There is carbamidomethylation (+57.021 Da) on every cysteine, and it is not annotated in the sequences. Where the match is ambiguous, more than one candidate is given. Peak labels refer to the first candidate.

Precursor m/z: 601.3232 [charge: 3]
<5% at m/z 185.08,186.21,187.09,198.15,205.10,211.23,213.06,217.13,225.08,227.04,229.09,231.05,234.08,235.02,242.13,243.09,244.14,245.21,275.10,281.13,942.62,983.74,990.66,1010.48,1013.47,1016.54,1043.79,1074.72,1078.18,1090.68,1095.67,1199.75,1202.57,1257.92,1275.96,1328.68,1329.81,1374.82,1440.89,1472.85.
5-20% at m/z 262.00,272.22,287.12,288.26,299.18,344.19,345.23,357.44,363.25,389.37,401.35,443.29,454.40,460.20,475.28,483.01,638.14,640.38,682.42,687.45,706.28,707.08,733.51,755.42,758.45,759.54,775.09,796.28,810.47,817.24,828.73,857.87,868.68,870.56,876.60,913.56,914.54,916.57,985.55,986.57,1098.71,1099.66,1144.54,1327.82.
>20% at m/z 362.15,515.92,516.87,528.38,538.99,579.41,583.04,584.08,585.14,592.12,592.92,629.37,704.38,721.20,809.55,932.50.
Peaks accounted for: 275.10 = y2 +QK, 362.15 = y3 +S, 475.28 = y4 +I, 704.38 = y6 +TQ, 817.24 = y7 +I, 932.50 = y8 +D, 638.14 = y11 2+ +TLQ, 809.55 = y14 2+ +DEV, 185.08 = b2 +AI, 528.38 = b5 +DEV, 629.37 = b6 +T, 870.56 = b8 +LQ, 985.55 = b9 +D, 1098.71 = b10 +I, 1199.75 = b11 +T, 1327.82 = b12 +Q, 1440.89 = b13 +I, 721.20 = b13 2+, 344.19 = y3-H2O, 755.42 = b14-H2O 2+, 272.22 = a3, 687.45 = y12 2+ or y6-NH3, 1099.66 = b10 isotope, 1328.68 = b12 isotope
Putative peptide: AIDEVTLQDITQISQK (near certain, 99%)
Theoretical neutral mass: 1800.9469 Da; Mass error: +0.5 ppm; Share of listed intensity explained: 30%; Cleavages seen: 10 of 15; Measured neutral mass: 1800.948 Da

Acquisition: Organism of origin: Populus tremula x Populus alba. Recorded for this sample: strain: INRA 717-1B4; material: leaf; extract: chitin bead affinity pull-down, SDS-PAGE gel slice in-gel tryptic digest. Enzyme used for proteolysis: trypsin. MS/MS acquired on LTQ Orbitrap Velos. Low-resolution MS/MS; allow 0.5 m/z on fragment masses.